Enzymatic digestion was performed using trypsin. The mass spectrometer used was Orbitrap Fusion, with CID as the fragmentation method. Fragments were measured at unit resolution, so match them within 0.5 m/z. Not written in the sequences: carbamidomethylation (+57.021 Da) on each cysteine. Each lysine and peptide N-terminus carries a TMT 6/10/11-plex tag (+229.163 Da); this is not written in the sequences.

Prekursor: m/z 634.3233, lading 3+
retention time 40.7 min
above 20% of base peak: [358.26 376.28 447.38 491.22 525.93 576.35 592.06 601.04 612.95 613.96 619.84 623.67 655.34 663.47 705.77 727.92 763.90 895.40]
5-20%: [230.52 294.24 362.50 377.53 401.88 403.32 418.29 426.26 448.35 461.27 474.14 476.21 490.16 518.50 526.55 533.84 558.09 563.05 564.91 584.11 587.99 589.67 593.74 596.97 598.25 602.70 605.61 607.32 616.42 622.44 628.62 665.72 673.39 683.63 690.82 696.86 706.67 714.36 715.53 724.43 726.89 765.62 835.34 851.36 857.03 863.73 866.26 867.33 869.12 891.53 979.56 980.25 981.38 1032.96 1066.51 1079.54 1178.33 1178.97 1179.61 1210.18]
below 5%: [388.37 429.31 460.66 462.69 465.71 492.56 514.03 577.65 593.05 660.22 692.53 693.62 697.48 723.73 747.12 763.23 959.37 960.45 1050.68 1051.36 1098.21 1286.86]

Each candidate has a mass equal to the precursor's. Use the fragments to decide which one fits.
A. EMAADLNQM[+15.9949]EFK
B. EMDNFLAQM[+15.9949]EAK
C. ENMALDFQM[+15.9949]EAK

EMDNFLAQM[+15.9949]EAK, listed as B. b and y ion matches: 5 for A, 17 for B and 10 for C.

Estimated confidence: secure
Fragment matches:
y1: 376.28
y2: 447.38
y3: 576.35
y4++: 362.50
y5: 851.36
y5++: 426.26
y7++: 518.50
y8++: 592.06
b5: 866.26
b6: 979.56
b7: 1050.68
b7++: 525.93
b8++: 589.67
b9++: 663.47
b10++: 727.92
y1-H2O: 358.26
y2-H2O: 429.31
prec-H2O+++: 628.62
y2 M+1: 448.35